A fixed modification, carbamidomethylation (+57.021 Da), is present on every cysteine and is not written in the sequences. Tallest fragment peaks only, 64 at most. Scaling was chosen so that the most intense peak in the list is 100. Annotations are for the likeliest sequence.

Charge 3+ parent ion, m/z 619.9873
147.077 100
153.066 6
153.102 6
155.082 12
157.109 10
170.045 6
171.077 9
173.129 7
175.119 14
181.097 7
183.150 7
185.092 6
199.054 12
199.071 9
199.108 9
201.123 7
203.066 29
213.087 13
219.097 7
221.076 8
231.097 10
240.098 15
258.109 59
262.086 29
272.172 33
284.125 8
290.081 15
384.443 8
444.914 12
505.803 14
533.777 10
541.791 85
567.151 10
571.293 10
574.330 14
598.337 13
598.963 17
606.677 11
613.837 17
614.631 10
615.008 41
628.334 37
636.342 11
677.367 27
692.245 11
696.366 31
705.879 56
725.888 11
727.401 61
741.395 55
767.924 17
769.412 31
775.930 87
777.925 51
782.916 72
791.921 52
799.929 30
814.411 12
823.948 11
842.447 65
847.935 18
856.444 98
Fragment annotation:
147.077: y1 +Q
541.791: b8(2+)
598.337: b9(2+) +L
677.367: b11(2+) +AS
705.879: b12(2+) +G
741.395: b13(2+) +A
791.921: b14(2+) +T
856.444: b15(2+) +E
258.109: y2-H2O
782.916: b14-H2O(2+)
847.935: b15-NH3(2+)
173.129: int SI-CO
201.123: int SI
213.087: int TE-H2O
231.097: int TE
Potential peptides:
- RKSIYRYDLASGATEQ: 0.90
Modified residues: none
Molecular formula: C80H128N24O27
Intensity explained: 43%
Protein: Sortilin-related receptor (Sorl1, O88307)
Organism: Mus musculus

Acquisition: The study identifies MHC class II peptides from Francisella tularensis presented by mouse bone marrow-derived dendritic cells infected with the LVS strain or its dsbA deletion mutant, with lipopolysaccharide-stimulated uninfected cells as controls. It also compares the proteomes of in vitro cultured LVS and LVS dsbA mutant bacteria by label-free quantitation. Proteolytic digestion was not part of the sample preparation. MS instrument: Q Exactive.